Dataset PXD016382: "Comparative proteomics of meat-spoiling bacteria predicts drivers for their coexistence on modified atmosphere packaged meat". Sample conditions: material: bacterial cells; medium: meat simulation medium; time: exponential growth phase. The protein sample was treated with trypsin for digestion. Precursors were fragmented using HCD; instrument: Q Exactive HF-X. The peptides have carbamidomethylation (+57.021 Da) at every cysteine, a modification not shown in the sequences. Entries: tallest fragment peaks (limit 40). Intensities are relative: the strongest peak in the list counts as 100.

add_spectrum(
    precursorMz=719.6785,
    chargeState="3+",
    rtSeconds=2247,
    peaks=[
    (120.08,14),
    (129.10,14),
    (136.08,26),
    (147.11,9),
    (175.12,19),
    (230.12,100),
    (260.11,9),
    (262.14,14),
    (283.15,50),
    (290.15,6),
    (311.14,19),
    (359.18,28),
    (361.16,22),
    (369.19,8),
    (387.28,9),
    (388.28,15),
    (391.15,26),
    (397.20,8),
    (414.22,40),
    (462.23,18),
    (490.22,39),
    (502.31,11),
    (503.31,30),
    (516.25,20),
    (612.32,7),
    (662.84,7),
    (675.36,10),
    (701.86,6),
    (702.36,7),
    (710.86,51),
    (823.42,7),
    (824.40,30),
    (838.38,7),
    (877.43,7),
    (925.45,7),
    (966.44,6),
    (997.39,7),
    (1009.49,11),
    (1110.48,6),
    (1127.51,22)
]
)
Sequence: VDSENHEDAIAVNGGVM(+15.99)EVR
Est. probability: 60%
Alternatives: n/a
Measured neutral mass: 2156.014 Da
Matched peaks: y1 (175.12) | y8 (877.43) | b9 (997.39) | b10 (1110.48)